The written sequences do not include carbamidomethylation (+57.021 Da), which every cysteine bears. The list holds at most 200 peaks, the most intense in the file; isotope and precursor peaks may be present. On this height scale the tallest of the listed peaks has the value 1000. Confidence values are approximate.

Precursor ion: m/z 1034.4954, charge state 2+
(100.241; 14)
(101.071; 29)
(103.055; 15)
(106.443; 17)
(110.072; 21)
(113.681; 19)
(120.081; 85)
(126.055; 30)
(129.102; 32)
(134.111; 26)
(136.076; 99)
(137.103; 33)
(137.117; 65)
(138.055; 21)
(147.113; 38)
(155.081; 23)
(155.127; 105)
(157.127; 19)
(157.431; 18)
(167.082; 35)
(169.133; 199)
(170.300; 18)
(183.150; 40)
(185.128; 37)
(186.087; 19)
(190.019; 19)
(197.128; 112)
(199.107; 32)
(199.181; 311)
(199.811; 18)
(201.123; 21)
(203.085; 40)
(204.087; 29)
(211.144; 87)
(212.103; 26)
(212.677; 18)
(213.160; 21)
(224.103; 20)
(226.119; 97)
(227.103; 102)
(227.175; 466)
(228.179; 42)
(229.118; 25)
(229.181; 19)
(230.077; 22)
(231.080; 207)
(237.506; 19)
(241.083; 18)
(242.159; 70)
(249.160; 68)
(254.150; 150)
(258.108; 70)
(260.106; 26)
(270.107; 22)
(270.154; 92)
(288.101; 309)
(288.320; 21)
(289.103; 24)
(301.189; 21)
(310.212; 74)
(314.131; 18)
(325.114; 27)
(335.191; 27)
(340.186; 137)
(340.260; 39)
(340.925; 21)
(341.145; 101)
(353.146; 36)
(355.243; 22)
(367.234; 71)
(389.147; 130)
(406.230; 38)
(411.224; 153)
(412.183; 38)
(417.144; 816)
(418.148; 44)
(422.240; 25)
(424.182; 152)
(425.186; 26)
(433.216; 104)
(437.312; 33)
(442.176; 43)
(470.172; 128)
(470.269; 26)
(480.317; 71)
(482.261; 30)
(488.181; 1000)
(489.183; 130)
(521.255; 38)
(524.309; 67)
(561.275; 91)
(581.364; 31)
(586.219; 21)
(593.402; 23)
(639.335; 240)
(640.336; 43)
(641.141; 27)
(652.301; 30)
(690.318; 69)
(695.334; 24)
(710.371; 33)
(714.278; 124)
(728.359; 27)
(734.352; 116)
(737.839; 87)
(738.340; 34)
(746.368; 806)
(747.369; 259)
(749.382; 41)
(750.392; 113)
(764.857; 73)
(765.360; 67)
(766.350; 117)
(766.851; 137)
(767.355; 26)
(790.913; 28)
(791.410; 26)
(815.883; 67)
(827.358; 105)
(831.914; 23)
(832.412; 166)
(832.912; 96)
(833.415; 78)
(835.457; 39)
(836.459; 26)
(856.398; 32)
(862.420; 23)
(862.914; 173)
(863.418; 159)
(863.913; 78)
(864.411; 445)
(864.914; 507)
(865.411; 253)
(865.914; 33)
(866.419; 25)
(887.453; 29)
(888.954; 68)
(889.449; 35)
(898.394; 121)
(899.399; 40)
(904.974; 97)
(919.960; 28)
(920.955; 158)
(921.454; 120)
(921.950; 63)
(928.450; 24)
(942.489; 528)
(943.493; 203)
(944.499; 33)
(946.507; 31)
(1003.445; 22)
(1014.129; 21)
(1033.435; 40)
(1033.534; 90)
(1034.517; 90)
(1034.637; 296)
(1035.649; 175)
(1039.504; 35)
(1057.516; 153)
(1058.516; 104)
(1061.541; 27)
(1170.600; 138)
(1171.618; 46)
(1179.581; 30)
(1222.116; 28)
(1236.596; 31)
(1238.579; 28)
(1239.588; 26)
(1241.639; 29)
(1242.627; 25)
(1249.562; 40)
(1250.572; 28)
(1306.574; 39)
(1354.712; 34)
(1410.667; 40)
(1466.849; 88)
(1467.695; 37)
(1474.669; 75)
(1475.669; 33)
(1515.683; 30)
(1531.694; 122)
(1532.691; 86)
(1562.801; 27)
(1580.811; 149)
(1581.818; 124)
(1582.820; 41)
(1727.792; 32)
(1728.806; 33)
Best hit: (ac)-MGGEAPELALDPVPQDASTK [secure, 99%]
Modified residues: acetylation on the N-terminus; Precursor error: -3.3 ppm; Share of listed intensity explained: 47%; From protein: Apoptosis regulator BAX (BAX, Q07812); Location: 38-57; Species: Homo sapiens; Neutral mass: 2066.976 Da
Fragment assignments:
488.181 b5
417.144 b4
746.368 y7
942.489 y9
288.101 b3
747.369 y7+i
639.335 internal PELALD
231.080 b2
943.493 y9+i
169.133 internal PV-28
1057.516 y10
411.224 internal APEL
1580.811 y15
1170.600 y11
340.186 internal PEL
389.147 a4
489.183 b5+i
470.172 b5-18
714.278 b7
1581.818 y15+i
898.394 b9
197.128 internal PV
827.358 b8
1058.516 y10+i
227.103 internal PE
341.145 internal PQD
226.119 internal PQ
258.108 internal GEA
524.309 internal PELAL
418.148 b4+i
640.336 internal PELALD+i
1582.820 y15+2i
203.085 a2
899.399 b9+i
412.183 internal PQDA
147.113 y1
406.230 y4
521.255 y5
185.128 internal LA
1039.504 y10-18
1354.712 y13
944.499 y9+2i
199.107 internal PE-28
129.102 y1-18
101.071 imm. Q
1241.639 y12
790.913 y15(2+)
1562.801 y15-18
728.359 y7-18
335.191 y3
791.410 y15(2+)+i
260.106 a3
422.240 internal PVPQ
229.118 internal LD
289.103 b3+i
201.123 internal LD-28

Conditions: Derived from Homo sapiens. Proteins were proteolysed with trypsin. MS2 fragmentation method: HCD.